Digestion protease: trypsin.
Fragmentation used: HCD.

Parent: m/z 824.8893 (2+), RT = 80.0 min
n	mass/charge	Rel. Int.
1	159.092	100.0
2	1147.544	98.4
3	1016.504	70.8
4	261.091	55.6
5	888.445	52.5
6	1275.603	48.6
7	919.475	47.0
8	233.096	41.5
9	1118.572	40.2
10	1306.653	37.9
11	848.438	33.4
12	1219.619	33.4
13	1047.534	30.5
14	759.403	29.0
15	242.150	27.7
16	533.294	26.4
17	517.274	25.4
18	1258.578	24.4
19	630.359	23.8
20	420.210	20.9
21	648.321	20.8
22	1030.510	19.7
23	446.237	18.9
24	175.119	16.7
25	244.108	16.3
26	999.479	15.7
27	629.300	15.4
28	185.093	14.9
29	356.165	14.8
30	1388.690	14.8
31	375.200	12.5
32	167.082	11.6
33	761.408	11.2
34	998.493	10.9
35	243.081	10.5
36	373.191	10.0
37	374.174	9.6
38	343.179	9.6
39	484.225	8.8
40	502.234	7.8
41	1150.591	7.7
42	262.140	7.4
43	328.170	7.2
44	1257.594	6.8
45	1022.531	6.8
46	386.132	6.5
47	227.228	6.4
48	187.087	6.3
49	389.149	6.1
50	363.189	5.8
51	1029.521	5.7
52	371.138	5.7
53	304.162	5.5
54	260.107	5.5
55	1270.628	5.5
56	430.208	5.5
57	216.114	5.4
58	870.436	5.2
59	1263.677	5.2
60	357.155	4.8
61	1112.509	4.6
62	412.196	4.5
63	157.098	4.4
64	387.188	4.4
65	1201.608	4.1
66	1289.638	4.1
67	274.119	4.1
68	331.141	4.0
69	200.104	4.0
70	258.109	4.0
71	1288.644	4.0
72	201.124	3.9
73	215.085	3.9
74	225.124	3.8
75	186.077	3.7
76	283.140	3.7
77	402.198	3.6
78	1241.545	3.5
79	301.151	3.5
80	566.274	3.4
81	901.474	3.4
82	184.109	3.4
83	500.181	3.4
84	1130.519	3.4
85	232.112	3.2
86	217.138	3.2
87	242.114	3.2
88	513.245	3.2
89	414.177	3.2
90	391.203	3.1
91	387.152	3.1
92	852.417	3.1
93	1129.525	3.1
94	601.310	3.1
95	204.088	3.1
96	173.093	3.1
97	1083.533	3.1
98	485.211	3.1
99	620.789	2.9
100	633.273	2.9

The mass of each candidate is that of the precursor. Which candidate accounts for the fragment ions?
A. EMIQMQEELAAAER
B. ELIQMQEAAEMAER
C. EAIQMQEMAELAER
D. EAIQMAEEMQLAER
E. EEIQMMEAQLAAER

Answer: A

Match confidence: 0.99
What each peak is: {"175.119": "y1", "232.112": "int(QM-28)", "233.096": "a2", "242.150": "int(IQ)", "243.081": "b2-18", "258.109": "int(QE)", "260.107": "int(QM)", "261.091": "b2", "304.162": "y2", "356.165": "b3-18", "371.138": "int(MQE-18)", "373.191": "int(MIQ)", "374.174": "b3", "375.200": "y3", "387.152": "int(QEE)", "389.149": "int(MQE)", "446.237": "y4", "484.225": "b4-18", "485.211": "b4-17", "502.234": "b4", "517.274": "y5", "629.300": "y11-18^2", "630.359": "y6", "633.273": "b5", "759.403": "y7", "870.436": "y8-18", "888.445": "y8", "998.493": "y9-18", "999.479": "y9-17", "1016.504": "y9", "1129.525": "y10-18", "1130.519": "y10-17", "1147.544": "y10", "1257.594": "y11-18", "1258.578": "y11-17", "1275.603": "y11", "1388.690": "y12"}